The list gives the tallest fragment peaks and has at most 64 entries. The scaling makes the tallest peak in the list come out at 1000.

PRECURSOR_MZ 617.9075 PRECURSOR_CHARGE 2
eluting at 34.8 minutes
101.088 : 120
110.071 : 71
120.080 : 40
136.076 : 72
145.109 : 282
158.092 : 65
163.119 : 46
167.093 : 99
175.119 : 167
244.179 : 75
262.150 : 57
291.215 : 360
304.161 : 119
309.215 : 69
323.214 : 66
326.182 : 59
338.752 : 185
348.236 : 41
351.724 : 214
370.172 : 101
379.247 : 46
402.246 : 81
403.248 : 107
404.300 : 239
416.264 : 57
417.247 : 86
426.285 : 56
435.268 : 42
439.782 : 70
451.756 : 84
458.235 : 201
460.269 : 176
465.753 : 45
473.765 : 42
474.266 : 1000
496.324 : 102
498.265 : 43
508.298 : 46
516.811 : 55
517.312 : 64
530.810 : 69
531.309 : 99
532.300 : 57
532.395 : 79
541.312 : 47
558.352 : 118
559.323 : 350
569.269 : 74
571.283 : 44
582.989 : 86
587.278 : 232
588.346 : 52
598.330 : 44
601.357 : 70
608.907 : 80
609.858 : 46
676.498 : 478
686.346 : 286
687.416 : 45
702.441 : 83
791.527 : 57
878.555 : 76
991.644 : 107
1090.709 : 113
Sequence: [+144.1021]-VLSDK[+144.1021]LK[+144.1021] - 99%
Molecular formula: C48[13C]9H103N12[15N]3O14 | Calculated monoisotopic mass: 1233.8022 Da | Matched intensity: 32% | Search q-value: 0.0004 | Source protein: Tropomyosin alpha-1 chain (TPM1, P09493) | Location: 227-233 | Observed mass: 1233.800 Da
What each peak is:
tag ion 145.109
b1 244.179
y1 291.215
y2 404.300
b5++ 416.264
b3-H2O 426.285
y5++ 439.782
y6++ 496.324
b4-H2O 541.312
b4 559.323
int(LSDK[+144.1021]) 588.346
prec-H2O++ 608.907
y3 676.498
y4 791.527
y5 878.555
y6 991.644

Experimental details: Taxonomy: Homo sapiens. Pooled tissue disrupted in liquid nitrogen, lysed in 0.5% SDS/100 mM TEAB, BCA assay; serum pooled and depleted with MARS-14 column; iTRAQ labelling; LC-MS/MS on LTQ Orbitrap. The protease here was trypsin. Spectra were acquired by HCD fragmentation; the instrument was LTQ Orbitrap.